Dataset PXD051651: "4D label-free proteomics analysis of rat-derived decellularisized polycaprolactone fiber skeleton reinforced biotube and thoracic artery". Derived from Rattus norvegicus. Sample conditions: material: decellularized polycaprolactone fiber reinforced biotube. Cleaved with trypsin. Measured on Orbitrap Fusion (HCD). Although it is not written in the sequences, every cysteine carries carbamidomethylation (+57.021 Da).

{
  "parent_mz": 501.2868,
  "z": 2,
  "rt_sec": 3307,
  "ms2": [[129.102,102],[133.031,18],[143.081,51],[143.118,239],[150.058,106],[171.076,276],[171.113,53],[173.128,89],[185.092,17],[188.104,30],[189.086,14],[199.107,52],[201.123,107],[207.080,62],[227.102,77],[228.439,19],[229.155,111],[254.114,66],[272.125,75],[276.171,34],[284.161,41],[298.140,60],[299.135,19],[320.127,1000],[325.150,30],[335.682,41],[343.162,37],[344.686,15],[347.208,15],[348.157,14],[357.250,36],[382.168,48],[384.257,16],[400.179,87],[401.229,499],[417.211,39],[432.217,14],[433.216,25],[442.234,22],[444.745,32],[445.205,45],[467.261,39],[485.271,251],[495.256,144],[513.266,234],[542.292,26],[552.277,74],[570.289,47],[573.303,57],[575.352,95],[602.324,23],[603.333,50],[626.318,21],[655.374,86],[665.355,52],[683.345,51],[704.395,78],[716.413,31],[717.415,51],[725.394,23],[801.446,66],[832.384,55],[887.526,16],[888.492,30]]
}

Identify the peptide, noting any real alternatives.
ISPEAFKPL
Probability: 99%

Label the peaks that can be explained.
401.229 (y7++) | 229.155 (y2) | 201.123 (b2) | 575.352 (y5) | 173.128 (a2) | 704.395 (y6) | 801.446 (y7) | 298.140 (internal-PEA) | 573.303 (internal-PEAFK) | 445.205 (internal-PEAF) | 357.250 (y3) | 444.745 (y8++) | 888.492 (y8) | 347.208 (internal-AFK) | 348.157 (internal-EAF)